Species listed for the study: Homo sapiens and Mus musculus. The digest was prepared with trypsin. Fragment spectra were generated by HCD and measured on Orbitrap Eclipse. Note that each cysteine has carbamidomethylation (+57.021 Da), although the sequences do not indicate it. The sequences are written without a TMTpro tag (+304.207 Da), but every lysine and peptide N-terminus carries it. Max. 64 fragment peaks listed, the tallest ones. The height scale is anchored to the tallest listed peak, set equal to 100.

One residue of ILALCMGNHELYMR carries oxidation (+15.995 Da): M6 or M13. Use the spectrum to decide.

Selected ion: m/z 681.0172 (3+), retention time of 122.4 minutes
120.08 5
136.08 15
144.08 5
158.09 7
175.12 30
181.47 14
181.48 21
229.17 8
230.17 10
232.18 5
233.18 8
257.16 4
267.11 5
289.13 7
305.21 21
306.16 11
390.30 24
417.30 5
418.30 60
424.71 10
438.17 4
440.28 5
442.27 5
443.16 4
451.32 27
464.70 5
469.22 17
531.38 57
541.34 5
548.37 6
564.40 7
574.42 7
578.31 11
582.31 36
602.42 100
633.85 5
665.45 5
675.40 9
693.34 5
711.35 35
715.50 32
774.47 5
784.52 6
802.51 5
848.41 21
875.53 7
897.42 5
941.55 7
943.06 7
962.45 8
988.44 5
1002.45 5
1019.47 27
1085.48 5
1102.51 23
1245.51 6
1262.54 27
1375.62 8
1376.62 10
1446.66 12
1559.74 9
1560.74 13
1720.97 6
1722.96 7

M6 bears the modification, and the peptide is ILALCM[Oxidation]GNHELYMR. For y4 at 582.31, y5 at 711.35 and y8 at 1019.47, M6 gives a match and placement on M13 gives none.

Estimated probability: 0.99
Peak labels: 136.08 is Imm-Y; 158.09 is y1-17; 175.12 is y1; 267.11 is internal HE; 289.13 is y2-17; 305.21 is tag ion; 306.16 is y2; 390.30 is a1; 418.30 is b1; 424.71 is y6(2+); 438.17 is internal GNHE; 469.22 is y3; 531.38 is b2; 574.42 is a3; 582.31 is y4; 602.42 is b3; 693.34 is y5-18; 711.35 is y5; 715.50 is b4; 848.41 is y6; 875.53 is b5; 962.45 is y7; 1002.45 is y8-17; 1019.47 is y8; 1102.51 is y9-64; 1262.54 is y10-64; 1375.62 is y11-64; 1376.62 is y11-64 isotope; 1446.66 is y12-64; 1559.74 is y13-64; 1560.74 is y13-64 isotope